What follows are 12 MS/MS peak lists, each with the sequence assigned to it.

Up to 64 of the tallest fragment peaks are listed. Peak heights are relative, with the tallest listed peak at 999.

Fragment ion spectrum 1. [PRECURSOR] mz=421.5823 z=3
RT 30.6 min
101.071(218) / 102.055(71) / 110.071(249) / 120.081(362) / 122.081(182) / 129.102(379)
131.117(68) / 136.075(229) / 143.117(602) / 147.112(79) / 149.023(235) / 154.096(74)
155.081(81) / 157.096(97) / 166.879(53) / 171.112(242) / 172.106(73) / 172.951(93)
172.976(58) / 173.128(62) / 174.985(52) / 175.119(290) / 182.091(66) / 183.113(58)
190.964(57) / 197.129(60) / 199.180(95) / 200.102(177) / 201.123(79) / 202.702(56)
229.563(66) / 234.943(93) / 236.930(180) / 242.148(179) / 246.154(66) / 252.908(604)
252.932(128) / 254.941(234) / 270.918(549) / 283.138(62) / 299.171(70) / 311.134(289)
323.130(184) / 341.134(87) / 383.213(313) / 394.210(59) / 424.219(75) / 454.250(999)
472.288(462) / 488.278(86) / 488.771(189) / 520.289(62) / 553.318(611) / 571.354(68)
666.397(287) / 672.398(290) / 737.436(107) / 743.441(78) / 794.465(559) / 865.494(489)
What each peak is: 175.119: y1, 246.154: y2, 383.213: y3, 454.250: y4, 553.318: y5, 666.397: y6, 737.436: y7, 794.465: y8, 865.494: y9, 157.096: b2, 488.771: y10-NH3^2+, 129.102: a2, 200.102: internal AGA, 242.148: internal GAL, 299.171: internal GIQ, 101.071: imm. Q, 110.071: imm. H
Assignment: VGIQAGALVAHAR [confident, 99%]
PTMs: none; Error: -0.3 ppm; Organism: Vibrio cholerae

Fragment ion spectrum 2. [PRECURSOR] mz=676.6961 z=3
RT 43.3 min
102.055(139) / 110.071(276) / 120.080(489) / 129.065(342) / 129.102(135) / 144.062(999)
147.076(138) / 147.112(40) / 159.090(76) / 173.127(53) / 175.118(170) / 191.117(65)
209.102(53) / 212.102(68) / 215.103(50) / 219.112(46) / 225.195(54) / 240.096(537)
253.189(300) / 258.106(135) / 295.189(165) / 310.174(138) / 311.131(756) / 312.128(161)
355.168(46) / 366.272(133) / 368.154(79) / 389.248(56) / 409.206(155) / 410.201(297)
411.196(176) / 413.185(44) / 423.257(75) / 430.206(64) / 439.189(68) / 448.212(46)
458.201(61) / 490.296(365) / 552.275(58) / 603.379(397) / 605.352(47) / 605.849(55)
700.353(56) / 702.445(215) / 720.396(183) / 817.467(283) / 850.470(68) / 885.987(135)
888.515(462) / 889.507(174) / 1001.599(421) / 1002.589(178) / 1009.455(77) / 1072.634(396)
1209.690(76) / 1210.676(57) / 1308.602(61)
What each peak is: 175.118: y1, 389.248: y3, 490.296: y4, 603.379: y5, 702.445: y6, 817.467: y7, 888.515: y8, 1001.599: y9, 1072.634: y10, 1209.690: y11, 605.352: y11^2+, 720.396: y13^2+, 850.470: y15^2+, 885.987: y16^2+, 258.106: b2, 240.096: b2-H2O, 311.131: b3-H2O, 458.201: b4-H2O, 1009.455: b9-H2O, 1308.602: b12-H2O, 102.055: a1, 191.117: internal AF-CO, 209.102: internal HA, 215.103: internal DV, 219.112: internal AF, 368.154: internal TEH, 439.189: internal TEHA, 110.071: imm. H, 120.080: imm. F, 605.849: y11^2+ 13C
Assignment: EQAFLTEHALADVLTTLR [confident, 99%]
PTMs: none; Error: -1.1 ppm; Organism: Vibrio cholerae

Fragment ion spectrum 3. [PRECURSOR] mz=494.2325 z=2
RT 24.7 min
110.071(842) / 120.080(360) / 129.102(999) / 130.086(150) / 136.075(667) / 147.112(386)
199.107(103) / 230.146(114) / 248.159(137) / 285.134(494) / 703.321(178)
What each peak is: 147.112: y1, 248.159: y2, 703.321: y5, 285.134: b2, 129.102: y1-H2O, 130.086: y1-NH3, 230.146: y2-H2O, 110.071: imm. H, 120.080: imm. F, 136.075: imm. Y
Assignment: FHEYYTK [probable, 95%]
PTMs: none; Error: +0.7 ppm; Organism: Vibrio cholerae

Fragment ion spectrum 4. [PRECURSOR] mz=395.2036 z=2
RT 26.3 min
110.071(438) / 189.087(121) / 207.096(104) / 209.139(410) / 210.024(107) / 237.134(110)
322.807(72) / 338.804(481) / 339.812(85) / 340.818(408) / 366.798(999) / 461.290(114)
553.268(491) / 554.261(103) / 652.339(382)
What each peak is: 553.268: y5, 652.339: y6, 237.134: b2, 209.139: a2, 110.071: imm. H
Assignment: HVSSFGR [probable, 90%]
PTMs: none; Error: -0.4 ppm; Organism: Vibrio cholerae

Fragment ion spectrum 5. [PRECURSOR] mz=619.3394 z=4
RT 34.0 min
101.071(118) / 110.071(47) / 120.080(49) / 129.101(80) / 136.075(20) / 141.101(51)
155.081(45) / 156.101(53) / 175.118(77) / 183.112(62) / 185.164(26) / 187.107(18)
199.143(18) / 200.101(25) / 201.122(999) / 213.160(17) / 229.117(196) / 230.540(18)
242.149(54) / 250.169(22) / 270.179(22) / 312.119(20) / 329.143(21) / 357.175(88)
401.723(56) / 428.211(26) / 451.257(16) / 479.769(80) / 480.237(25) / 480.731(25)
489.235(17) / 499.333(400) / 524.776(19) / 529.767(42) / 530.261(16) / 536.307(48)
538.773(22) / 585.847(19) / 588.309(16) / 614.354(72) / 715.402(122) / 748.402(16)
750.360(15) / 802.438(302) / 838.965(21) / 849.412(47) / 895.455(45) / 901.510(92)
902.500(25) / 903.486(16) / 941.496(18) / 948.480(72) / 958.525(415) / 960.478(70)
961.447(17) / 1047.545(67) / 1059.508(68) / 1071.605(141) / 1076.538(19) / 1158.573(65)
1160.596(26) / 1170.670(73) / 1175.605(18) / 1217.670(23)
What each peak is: 175.118: y1, 499.333: y4, 250.169: y4^2+, 614.354: y5, 715.402: y6, 802.438: y7, 401.723: y7^2+, 901.510: y8, 451.257: y8^2+, 958.525: y9, 479.769: y9^2+, 1071.605: y10, 536.307: y10^2+, 1170.670: y11, 585.847: y11^2+, 838.965: y16^2+, 229.117: b2, 357.175: b3, 428.211: b4, 941.496: y9-NH3, 201.122: a2, 185.164: internal VL-CO, 187.107: internal VS, 199.143: internal VV, 200.101: internal QA, 213.160: internal VL, 242.149: internal IQ, 270.179: internal VLG, 329.143: internal QAE, 101.071: imm. Q, 110.071: imm. H
Assignment: DIQAELQGHNVVVLGVSTDPVKR [confident, 99%]
PTMs: none; Error: -0.2 ppm; Organism: Vibrio cholerae

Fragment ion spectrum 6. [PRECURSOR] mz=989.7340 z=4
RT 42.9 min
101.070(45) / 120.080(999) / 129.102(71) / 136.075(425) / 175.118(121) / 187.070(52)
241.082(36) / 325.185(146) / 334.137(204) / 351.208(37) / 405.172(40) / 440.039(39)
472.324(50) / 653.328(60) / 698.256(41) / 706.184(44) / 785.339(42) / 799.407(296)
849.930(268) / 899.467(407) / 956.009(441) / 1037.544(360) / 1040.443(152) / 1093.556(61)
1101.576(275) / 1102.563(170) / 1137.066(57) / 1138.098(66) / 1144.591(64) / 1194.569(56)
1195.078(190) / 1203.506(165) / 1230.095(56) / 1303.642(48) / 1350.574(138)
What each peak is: 175.118: y1, 472.324: y4, 799.407: y13^2+, 849.930: y14^2+, 899.467: y15^2+, 956.009: y16^2+, 1037.544: y17^2+, 1101.576: y18^2+, 1137.066: y19^2+, 1230.095: y21^2+, 1303.642: y22^2+, 653.328: b5, 1040.443: b8, 1203.506: b9, 1350.574: b10, 325.185: b3-H2O, 187.070: internal AD, 334.137: internal FAD, 405.172: internal FADA, 101.070: imm. Q, 120.080: imm. F, 136.075: imm. Y
Assignment: ITQFYEEEYFFADAQYLVTPELDEREQEVVVR [probable, 90%]
PTMs: none; Error: +5.8 ppm; Organism: Vibrio cholerae

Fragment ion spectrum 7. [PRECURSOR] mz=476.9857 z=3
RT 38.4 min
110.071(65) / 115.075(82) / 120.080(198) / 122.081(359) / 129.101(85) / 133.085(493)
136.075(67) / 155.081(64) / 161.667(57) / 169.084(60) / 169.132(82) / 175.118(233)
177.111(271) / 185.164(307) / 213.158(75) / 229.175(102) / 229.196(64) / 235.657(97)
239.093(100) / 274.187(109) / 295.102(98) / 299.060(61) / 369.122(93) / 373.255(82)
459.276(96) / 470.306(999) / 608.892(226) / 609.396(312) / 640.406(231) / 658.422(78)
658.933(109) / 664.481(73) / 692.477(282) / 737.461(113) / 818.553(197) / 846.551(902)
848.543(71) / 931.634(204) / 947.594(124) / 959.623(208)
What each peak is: 175.118: y1, 274.187: y2, 373.255: y3, 470.306: y4, 235.657: y4^2+, 640.406: y6, 737.461: y7, 947.594: y9, 608.892: y11^2+, 658.422: y12^2+, 213.158: b2, 692.477: b6, 846.551: b8, 959.623: b9, 185.164: a2, 664.481: a6, 818.553: a8, 931.634: a9, 155.081: internal PG, 609.396: y11^2+ 13C
Assignment: IVIRPLPGLPVVR [confident, 99%]
PTMs: none; Error: +0.9 ppm; Organism: Vibrio cholerae

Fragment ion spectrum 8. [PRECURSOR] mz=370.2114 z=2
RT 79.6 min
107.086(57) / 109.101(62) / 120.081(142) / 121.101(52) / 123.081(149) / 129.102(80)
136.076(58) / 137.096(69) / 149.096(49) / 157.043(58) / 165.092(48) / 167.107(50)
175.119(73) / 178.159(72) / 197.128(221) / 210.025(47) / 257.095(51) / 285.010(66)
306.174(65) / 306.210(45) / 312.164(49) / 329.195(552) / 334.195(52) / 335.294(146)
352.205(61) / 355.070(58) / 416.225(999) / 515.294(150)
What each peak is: 175.119: y1, 329.195: y3, 416.225: y4, 515.294: y5, 312.164: y3-NH3, 306.174: y6-NH3^2+, 197.128: a2
Assignment: [-17.0265]-QIVSGPR [probable, 85%]
PTMs: cyclisation to pyroglutamate on the N-terminus; Error: +7.8 ppm; Organism: Vibrio cholerae

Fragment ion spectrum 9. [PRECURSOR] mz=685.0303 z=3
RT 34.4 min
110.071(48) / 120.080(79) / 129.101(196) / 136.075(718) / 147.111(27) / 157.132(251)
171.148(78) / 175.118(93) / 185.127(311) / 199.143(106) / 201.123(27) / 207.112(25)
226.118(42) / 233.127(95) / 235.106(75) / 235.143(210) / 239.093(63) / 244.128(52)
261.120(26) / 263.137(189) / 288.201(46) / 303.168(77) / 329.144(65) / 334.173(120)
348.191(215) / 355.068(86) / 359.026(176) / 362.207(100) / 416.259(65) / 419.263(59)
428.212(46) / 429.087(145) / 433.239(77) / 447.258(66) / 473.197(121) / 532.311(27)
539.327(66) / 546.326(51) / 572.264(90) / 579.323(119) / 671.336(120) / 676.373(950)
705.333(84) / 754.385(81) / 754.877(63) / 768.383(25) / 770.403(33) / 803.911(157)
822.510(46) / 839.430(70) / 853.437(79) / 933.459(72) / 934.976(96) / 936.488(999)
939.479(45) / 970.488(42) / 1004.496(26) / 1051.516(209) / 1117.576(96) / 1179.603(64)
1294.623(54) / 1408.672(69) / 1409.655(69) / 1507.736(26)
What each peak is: 175.118: y1, 288.201: y2, 416.259: y3, 579.323: y4, 676.373: y5, 839.430: y6, 936.488: y7, 1051.516: y8, 1179.603: y9, 1294.623: y10, 1408.672: y11, 1507.736: y12, 754.385: y12^2+, 803.911: y13^2+, 853.437: y14^2+, 934.976: y15^2+, 970.488: y16^2+, 185.127: b2, 348.191: b3, 447.258: b4, 546.326: b5, 1117.576: b10, 157.132: a2, 419.263: a4, 171.148: internal VV-CO, 199.143: internal VV, 207.112: internal AY-CO, 233.127: internal PY-CO, 235.106: internal AY, 235.143: internal YV-CO, 244.128: internal DK, 261.120: internal PY, 263.137: internal YV, 329.144: internal VND, 334.173: internal AYV, 362.207: internal YVV, 428.212: internal VVND, 433.239: internal AYVV, 473.197: internal NDKD, 136.075: imm. Y
Assignment: IAYVVVNDKDPYPYQLR [confident, 99%]
PTMs: none; Error: +0.5 ppm; Organism: Vibrio cholerae

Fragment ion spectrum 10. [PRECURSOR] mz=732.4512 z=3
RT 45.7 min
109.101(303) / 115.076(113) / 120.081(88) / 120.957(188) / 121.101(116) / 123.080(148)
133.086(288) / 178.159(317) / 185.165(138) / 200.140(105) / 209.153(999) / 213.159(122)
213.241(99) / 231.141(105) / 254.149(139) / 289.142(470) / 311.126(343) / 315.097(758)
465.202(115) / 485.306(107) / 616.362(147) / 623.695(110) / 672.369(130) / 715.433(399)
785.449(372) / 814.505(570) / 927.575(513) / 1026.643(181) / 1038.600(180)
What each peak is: 616.362: y5, 715.433: y6, 814.505: y7, 927.575: y8, 1026.643: y9, 672.369: b6, 785.449: b7, 1038.600: b10-H2O
Assignment: IIVQM[+15.9949]AIIASLVIVVDQILK [probable, 90%]
PTMs: oxidation on M5; Error: -2.6 ppm; Organism: Vibrio cholerae

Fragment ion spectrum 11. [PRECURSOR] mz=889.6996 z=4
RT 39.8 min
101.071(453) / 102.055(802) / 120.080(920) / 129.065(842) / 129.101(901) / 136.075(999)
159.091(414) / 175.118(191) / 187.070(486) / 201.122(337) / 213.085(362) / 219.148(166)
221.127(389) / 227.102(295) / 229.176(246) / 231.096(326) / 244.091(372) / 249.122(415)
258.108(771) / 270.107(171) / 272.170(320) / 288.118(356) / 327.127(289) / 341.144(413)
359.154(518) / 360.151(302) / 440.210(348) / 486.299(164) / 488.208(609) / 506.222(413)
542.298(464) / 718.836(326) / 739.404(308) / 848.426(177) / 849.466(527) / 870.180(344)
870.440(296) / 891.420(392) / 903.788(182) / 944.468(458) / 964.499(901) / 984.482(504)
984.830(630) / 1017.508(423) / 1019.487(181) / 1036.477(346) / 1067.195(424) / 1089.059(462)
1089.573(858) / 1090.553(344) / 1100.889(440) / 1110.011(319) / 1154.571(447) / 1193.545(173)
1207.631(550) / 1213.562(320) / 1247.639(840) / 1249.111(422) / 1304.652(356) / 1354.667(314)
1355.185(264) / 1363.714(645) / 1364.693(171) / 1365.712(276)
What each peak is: 175.118: y1, 272.170: y2, 486.299: y4, 849.466: y7, 964.499: y8, 1207.631: y10, 1363.714: y12, 1089.059: y20^2+, 1154.571: y21^2+, 1247.639: y22^2+, 984.482: y26^3+, 1017.508: y27^3+, 129.065: b2, 258.108: b3, 359.154: b4, 506.222: b5, 341.144: b4-H2O, 488.208: b5-H2O, 101.071: a2, 187.070: internal GE, 201.122: internal VT, 213.085: internal ET-H2O, 221.127: internal TF-CO, 231.096: internal ET, 244.091: internal NE, 249.122: internal TF, 270.107: internal GET-H2O, 288.118: internal GET, 102.055: imm. E, 120.080: imm. F, 136.075: imm. Y, 159.091: imm. W
Assignment: AGETFVNETIWMGDKDTIALGVDKDTYVTLPR [probable, 90%]
PTMs: none; Error: +2.5 ppm; Organism: Vibrio cholerae

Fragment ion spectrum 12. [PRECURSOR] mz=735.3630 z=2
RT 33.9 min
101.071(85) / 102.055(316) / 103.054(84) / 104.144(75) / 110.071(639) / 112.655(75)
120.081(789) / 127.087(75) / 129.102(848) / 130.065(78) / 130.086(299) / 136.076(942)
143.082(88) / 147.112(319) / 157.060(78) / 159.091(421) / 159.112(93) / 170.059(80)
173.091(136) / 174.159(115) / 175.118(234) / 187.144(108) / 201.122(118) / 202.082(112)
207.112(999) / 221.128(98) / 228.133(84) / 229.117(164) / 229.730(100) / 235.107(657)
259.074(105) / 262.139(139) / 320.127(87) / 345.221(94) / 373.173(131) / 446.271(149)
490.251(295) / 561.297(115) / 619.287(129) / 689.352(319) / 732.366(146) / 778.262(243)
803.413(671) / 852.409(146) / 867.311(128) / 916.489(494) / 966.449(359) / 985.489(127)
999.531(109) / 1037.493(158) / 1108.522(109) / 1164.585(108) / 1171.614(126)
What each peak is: 147.112: y1, 262.139: y2, 490.251: y4, 619.287: y5, 732.366: y6, 803.413: y7, 916.489: y8, 1164.585: y10, 235.107: b2, 129.102: y1-H2O, 130.086: y1-NH3, 373.173: y3-H2O, 999.531: y9-CH4SO, 1171.614: y11-CH4SO, 207.112: a2, 173.091: internal AT, 201.122: internal EV-CO, 229.117: internal EV, 320.127: internal ATM[+15.9949], 102.055: imm. E, 136.076: imm. Y
Assignment: AYATM[+15.9949]IALEVEDK [confident, 99%]
PTMs: oxidation on M5; Error: -0.3 ppm; Organism: Vibrio cholerae

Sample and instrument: The sample under study is from Vibrio cholerae O1 biovar El Tor str. N16961. Recorded for this sample: material: cell lysate immunoprecipitate; genotype: wild type with SPA-tagged vcdP over-expression plasmid; treatment: anti-FLAG pull-down; medium: LB; time: mid-log phase. Enzyme: trypsin. Peptides were fragmented with HCD and the spectra were recorded on Q Exactive Plus.